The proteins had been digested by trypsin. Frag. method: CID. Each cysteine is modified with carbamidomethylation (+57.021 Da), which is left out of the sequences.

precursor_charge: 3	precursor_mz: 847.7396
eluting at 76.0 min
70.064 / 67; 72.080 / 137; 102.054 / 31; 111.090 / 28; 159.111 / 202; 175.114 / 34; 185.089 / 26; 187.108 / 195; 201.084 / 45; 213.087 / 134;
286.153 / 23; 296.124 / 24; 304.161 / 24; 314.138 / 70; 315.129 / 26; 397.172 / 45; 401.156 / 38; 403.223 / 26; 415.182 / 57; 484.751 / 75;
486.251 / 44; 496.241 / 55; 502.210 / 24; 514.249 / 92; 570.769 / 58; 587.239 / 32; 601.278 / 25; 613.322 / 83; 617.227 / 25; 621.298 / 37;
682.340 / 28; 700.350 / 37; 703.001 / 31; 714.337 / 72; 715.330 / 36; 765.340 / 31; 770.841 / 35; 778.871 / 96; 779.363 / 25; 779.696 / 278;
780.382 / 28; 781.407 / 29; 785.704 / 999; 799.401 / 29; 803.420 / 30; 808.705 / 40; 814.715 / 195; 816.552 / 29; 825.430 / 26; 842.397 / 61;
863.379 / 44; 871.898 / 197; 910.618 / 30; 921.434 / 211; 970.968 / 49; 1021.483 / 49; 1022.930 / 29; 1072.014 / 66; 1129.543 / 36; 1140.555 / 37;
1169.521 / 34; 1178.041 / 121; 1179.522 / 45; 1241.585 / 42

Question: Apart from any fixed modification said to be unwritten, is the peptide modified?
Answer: Yes, deamidation on N14.

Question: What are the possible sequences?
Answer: VSPDTTVVWEWTGN(+0.98)GGTHNVVER
Estimated probability: 90%

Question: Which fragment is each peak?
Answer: 70.064 = immonium P | 72.080 = immonium V | 102.054 = immonium E | 159.111 = a2+ | 187.108 = b2+ | 213.087 = int. PD | 286.153 = y2-H2O+ | 304.161 = y2+ | 415.182 = int. PDTT | 484.751 = y9++ | 502.210 = int. WEW | 514.249 = int. PDTTV | 570.769 = y11++ | 601.278 = b6+ | 613.322 = int. PDTTVV | 621.298 = y12++ | 682.340 = b7-H2O+ | 700.350 = b7+ | 714.337 = y13++ | 781.407 = b8-H2O+ | 785.704 = y21+++ | 814.715 = y22+++ | 863.379 = y15-NH3++ | 871.898 = y15++ | 921.434 = y16++ | 970.968 = y17++ | 1021.483 = y18++ | 1072.014 = y19++ | 1129.543 = y20++ | 1140.555 = y11+ | 1178.041 = y21++ | 1241.585 = y12+